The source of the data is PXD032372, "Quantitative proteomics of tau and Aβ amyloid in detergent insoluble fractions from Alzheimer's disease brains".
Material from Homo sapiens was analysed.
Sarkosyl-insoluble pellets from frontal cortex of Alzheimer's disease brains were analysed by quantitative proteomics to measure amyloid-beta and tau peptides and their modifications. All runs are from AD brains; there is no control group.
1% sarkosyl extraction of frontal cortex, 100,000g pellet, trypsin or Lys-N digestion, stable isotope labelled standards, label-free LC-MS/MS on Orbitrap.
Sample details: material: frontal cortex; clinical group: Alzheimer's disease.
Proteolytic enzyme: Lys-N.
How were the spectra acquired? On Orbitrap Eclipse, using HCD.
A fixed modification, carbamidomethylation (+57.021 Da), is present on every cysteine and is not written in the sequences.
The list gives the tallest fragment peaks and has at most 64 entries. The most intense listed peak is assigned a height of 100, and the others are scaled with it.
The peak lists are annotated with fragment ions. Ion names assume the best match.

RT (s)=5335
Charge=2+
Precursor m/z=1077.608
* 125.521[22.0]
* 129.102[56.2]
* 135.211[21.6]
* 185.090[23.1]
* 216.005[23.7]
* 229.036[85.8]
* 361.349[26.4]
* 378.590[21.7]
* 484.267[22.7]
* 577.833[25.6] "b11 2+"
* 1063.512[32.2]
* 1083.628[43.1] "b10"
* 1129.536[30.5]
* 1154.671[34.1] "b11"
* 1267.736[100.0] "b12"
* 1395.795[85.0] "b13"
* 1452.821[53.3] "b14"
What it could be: {"KGSRIEIEAVAIQGPLTTASL": "strong"}
Mods: none | Formula: C94H164N26O31 | Monoisotopic mass: 2153.2056 Da | Explained intensity: 48% | Backbone bonds with an ion: 5 of 20 | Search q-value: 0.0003 | Organism: Homo sapiens | Precursor neutral mass: 2153.201 Da | Order taken from the database: K1-V10, P15-L21